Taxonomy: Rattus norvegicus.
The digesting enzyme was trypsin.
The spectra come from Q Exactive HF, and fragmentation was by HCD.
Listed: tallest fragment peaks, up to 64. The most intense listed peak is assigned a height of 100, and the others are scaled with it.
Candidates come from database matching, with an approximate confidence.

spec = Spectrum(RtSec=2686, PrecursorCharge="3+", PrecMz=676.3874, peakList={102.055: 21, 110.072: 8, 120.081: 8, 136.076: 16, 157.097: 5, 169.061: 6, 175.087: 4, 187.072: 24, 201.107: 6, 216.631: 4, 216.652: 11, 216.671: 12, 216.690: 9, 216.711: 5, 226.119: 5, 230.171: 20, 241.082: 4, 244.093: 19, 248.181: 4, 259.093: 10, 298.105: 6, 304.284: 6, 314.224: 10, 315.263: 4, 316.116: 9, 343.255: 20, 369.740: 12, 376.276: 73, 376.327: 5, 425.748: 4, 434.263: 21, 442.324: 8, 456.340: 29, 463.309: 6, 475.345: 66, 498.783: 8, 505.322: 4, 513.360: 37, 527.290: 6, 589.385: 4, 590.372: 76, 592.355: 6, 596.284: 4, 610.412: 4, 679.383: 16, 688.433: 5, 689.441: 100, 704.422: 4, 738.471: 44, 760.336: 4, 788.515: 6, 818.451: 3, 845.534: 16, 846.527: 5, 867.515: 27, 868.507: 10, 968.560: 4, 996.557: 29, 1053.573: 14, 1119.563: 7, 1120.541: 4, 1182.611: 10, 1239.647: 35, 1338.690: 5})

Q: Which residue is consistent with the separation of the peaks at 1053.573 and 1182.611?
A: A difference of 129.038 is observed; it matches glutamate (E), residue mass 129.043.

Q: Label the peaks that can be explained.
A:
y1 +K(tmt) 376.276
y2 +V 475.345
y3 +D 590.372
y4 +V 689.441
y5 +V 788.515
y6 +G 845.534
b1 +(tmt)-L 343.255
b2 +L 456.340
b3 +G 513.360
b4 +P 610.412
b5 +Q 738.471
b6 +E 867.515
b7 +E 996.557
b8 +G 1053.573
b9 +E 1182.611
b10 +G 1239.647
a1 315.263
a7 968.560
int. GV 157.097
int. EG-H2O 169.061
int. EG 187.072
int. PQ 226.119
int. EE-H2O 241.082
int. GEG 244.093
int. EE 259.093
int. EEG-H2O 298.105
int. EEG 316.116
immonium E 102.055
intact tag 230.171

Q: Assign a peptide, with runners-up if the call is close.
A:
#1 (tmt)-LLGPQEEGEGVVDVK(tmt) (confidence 0.99)

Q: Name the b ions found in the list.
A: b1, b2, b3, b4, b5, b6, b7, b8, b9 and b10.

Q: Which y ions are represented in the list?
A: y1, y2, y3, y4, y5 and y6.